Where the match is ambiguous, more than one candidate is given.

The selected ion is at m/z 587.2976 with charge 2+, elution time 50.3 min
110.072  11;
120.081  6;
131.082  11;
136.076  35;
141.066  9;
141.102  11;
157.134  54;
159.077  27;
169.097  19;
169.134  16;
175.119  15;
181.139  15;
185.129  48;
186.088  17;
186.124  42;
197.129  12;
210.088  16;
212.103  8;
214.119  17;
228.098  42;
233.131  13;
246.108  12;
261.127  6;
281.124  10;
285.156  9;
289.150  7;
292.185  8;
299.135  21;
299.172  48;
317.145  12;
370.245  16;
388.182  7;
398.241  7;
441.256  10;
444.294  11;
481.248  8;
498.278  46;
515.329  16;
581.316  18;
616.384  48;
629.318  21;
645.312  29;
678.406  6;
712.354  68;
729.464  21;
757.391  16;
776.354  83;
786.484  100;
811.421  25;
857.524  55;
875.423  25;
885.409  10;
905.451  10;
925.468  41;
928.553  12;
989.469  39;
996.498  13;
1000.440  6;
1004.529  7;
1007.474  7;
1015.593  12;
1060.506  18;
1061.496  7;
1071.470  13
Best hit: LANVMM(+15.99)GPYR(+6.02)
Certainty: 50%
Alternative assignments: LANVM(+15.99)MGPYR(+6.02) (50%)
Same sequence; the site is what is uncertain.
Taxon: Homo sapiens
Neutral mass: 1172.581 Da
What each peak is (best match):
Y immonium: 136.076
a2: 157.134
y1: 181.139
b2: 185.129
int ANV: 285.156
b3: 299.172
a4: 370.245
b4: 398.241
y3: 441.256
y4-17: 481.248
y4: 498.278
y5-64: 581.316
y5: 645.312
y6-64: 712.354
y6: 776.354
y7-64: 811.421
y7: 875.423
y8-64: 925.468
y8: 989.469
y9-64: 996.498
y9: 1060.506

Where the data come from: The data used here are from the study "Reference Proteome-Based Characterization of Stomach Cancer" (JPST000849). Taxonomy: Homo sapiens. Sample details: strain: SNU-1; material: cells; health: stomach cancer; fraction: fraction 7. Digestion enzyme: trypsin. Fragmentation by HCD; spectra measured on Q Exactive.